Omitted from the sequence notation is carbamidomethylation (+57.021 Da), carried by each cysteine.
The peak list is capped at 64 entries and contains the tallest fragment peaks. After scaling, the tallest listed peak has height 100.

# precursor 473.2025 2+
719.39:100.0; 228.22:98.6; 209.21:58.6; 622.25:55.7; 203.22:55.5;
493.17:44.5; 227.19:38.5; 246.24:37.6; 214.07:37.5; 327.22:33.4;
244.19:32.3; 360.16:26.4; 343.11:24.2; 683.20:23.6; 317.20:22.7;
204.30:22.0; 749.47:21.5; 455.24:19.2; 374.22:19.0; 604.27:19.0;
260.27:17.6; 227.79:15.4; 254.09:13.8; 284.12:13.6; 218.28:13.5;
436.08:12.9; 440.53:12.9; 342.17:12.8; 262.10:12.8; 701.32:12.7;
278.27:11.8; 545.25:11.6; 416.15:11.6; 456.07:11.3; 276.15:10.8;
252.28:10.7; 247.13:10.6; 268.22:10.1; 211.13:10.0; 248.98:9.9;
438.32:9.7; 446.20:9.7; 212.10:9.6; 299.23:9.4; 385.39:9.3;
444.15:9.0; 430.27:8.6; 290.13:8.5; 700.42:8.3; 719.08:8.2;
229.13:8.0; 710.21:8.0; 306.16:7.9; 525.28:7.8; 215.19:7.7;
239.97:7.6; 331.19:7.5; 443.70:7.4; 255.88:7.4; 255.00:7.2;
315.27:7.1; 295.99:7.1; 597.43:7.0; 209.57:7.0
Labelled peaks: 209.21 [b2-H2O]; 227.19 [b2]; 276.15 [y2]; 306.16 [b3-H2O]; 436.08 [y3]; 493.17 [y4]; 622.25 [y5]; 719.39 [y6]
What it could be:
1. EPPEGCEK: 95%
Modifications: only the fixed ones
Error: -0.5 ppm
Share of listed intensity explained: 27%
Bonds covered: 5 of 7
Protein: Protein FAM117A (FAM117A, Q9C073)
Species: Homo sapiens
Measured neutral mass: 944.390 Da

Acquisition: The sample material stems from Homo sapiens. Sample details: method: Orbitrap Fusion Lumos, label-free. The protease used was trypsin. Fragmentation by HCD. Fragments were measured at unit resolution, so match them within 0.5 m/z.